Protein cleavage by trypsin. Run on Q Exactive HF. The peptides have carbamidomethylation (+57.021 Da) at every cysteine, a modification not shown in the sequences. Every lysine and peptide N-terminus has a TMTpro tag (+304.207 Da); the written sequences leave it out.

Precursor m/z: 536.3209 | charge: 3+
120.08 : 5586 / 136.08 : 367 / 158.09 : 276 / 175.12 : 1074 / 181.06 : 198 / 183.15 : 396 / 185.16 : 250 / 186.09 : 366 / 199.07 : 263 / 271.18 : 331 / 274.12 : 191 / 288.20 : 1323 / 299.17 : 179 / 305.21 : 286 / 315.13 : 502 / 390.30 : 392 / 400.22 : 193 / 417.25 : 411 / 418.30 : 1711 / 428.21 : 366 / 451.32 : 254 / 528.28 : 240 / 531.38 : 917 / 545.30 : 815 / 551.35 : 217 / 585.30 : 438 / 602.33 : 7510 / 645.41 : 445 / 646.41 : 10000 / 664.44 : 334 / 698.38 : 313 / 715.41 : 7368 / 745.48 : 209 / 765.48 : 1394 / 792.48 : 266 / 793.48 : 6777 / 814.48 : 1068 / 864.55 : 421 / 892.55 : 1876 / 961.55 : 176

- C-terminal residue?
  Residue: arginine (R).

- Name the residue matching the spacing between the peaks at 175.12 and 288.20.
  Observed 113.08, residue mass 113.08, matched to leucine or isoleucine (L/I).

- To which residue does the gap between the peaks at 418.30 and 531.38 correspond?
  The spacing of 113.08 matches leucine or isoleucine (L/I), whose residue mass is 113.08.

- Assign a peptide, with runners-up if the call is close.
  LLDFVLGQEIR
Certainty: 99%
Also possible: none

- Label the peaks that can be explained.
  175.12: y1
288.20: y2
417.25: y3
545.30: y4
602.33: y5
715.41: y6
814.48: y7
961.55: y8
418.30: b1
531.38: b2
646.41: b3
793.48: b4
892.55: b5
158.09: y1-NH3
271.18: y2-NH3
400.22: y3-NH3
528.28: y4-NH3
585.30: y5-NH3
698.38: y6-NH3
390.30: a1
765.48: a4
864.55: a5
186.09: internal GQ
299.17: internal LGQ
315.13: internal GQE
428.21: internal LGQE
120.08: immonium F
305.21: tag ion